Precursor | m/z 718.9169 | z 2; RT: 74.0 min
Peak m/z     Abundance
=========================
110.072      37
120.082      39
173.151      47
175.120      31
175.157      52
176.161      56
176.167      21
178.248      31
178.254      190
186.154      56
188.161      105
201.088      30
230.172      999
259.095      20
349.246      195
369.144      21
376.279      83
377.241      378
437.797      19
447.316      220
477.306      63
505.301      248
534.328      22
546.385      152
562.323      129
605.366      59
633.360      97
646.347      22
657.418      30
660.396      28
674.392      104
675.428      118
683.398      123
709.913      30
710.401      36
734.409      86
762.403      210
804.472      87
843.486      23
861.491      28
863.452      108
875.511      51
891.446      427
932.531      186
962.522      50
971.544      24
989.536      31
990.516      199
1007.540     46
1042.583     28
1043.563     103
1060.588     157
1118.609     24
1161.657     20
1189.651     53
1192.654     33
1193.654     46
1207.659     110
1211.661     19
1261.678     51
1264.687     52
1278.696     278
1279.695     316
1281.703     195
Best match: (tmt)-FQGAEEVK(tmt)A
Est. probability: 0.99
Modifications: a TMT 6/10/11-plex tag on the N-terminus and a TMT 6/10/11-plex tag on K8
Error: +8.0 ppm
Intensity explained: 67%
Backbone bonds with an ion: 8 of 8
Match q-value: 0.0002
Protein match: histidine kinase (Dhaf_1253, B8G195)
Species: Desulfitobacterium hafniense
Residues whose order the peaks leave open: none
Peak assignments: [(447.316, "y2"), (546.385, "y3"), (675.428, "y4"), (804.472, "y5"), (875.511, "y6"), (932.531, "y7"), (1060.588, "y8"), (377.241, "b1"), (505.301, "b2"), (562.323, "b3"), (633.360, "b4"), (762.403, "b5"), (891.446, "b6"), (990.516, "b7"), (674.392, "b8^2"), (657.418, "y4-18"), (1042.583, "y8-18"), (1043.563, "y8-17"), (349.246, "a1"), (477.306, "a2"), (534.328, "a3"), (605.366, "a4"), (734.409, "a5"), (863.452, "a6"), (962.522, "a7"), (709.913, "prec-18^2"), (710.401, "prec-17^2"), (201.088, "internal AE"), (259.095, "internal EE"), (120.082, "imm(F)"), (230.172, "cleaved tag")]

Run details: Sampled organism(s): Desulfitobacterium hafniense DCB-2. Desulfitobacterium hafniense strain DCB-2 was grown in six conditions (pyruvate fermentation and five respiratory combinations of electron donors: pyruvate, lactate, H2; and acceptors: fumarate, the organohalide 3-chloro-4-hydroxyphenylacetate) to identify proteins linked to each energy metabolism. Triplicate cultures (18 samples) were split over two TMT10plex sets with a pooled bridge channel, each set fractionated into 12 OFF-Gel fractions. Protease: trypsin. The instrument in this experiment was Orbitrap Fusion Lumos; ions were fragmented by HCD.